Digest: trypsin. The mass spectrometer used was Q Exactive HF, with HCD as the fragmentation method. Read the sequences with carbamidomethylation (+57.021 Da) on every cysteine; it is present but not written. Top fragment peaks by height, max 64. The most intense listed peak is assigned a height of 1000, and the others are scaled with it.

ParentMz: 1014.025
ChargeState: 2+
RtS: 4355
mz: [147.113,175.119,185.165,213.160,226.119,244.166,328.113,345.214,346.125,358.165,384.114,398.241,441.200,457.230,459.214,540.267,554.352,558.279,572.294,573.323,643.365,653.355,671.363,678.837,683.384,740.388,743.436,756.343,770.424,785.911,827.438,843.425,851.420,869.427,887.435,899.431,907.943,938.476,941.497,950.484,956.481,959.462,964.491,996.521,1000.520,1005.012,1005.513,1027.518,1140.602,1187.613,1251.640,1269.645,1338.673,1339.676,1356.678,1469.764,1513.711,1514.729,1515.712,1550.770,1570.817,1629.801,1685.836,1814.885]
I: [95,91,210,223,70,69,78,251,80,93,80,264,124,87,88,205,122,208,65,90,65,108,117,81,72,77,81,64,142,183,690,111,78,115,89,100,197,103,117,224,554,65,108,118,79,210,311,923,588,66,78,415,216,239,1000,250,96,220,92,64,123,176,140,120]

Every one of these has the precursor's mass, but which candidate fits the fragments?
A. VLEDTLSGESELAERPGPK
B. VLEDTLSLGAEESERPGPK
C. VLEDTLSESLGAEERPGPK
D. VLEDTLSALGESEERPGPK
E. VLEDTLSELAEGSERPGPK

Option E.

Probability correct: 99%
Interpreted peaks: 147.113 y1; 185.165 a2; 213.160 b2; 244.166 y2; 328.113 int(EDT-H2O); 346.125 int(EDT); 358.165 int(LED); 398.241 y4; 457.230 b4; 540.267 b5-H2O; 558.279 b5; 643.365 a6; 653.355 b6-H2O; 671.363 b6; 678.837 y13++; 683.384 y6; 740.388 b7-H2O; 770.424 y7; 785.911 y15++; 827.438 y8; 843.425 y16++; 869.427 b8-H2O; 887.435 b8; 899.431 y17-NH3++; 907.943 y17++; 938.476 y9-H2O; 956.481 y9; 964.491 y18++; 1000.520 b9; 1005.012 precursor-H2O++; 1005.513 precursor-NH3++; 1027.518 y10; 1140.602 y11; 1251.640 y12-H2O; 1269.645 y12; 1338.673 y13-H2O; 1339.676 y13-H2O M+1; 1356.678 y13; 1469.764 y14; 1570.817 y15; 1629.801 b15; 1685.836 y16; 1814.885 y17